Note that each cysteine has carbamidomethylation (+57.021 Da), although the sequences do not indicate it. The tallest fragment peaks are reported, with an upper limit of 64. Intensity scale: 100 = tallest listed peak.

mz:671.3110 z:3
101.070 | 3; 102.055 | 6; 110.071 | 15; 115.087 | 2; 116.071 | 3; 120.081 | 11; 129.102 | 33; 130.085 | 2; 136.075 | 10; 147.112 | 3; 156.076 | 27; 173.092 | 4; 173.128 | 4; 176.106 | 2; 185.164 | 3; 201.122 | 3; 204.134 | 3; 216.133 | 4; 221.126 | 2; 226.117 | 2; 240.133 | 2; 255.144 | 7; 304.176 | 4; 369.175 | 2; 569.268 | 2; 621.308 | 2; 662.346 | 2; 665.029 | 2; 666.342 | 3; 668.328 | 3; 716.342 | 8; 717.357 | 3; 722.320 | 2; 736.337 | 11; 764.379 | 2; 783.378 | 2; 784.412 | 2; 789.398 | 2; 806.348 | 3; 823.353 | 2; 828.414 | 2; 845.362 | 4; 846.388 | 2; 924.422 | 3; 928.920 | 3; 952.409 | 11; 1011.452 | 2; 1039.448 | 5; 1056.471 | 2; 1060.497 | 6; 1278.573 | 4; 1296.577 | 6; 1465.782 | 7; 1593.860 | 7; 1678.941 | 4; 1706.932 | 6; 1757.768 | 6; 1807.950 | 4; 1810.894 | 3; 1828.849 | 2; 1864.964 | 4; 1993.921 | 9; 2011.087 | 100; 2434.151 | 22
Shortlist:
1. RFPGYDSESKEFNAEVH (prob. 99%)
PTMs: none | Theoretical neutral mass: 2010.9072 Da | Share of listed intensity explained: 37% | Backbone bonds with an ion: 11 of 16 | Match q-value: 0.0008 | Taxon: Mus musculus | Stretches of unproven order: R1-F2, G4-Y5, S7-E8, N13-E15
What each peak is: Imm-E (102.06), Imm-H (110.07), Imm-F (120.08), Imm-Y (136.08), y1 (156.08), b3++ (201.12), y2 (255.14), b2 (304.18), y5 (569.27), b5 (621.31), y6 (716.34), b12++ (722.32), b6 (736.34), y14++ (806.35), y7 (845.36), a8 (924.42), b16++ (928.92), b8 (952.41), a9 (1011.45), b9 (1039.45), y9 (1060.50), b11-H2O (1278.57), b11 (1296.58), b15 (1757.77)

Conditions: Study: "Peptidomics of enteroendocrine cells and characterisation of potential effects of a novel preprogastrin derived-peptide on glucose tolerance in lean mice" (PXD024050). The sample was taken from Mus musculus. Prep note: protease digestion skipped. These spectra were measured on Q Exactive.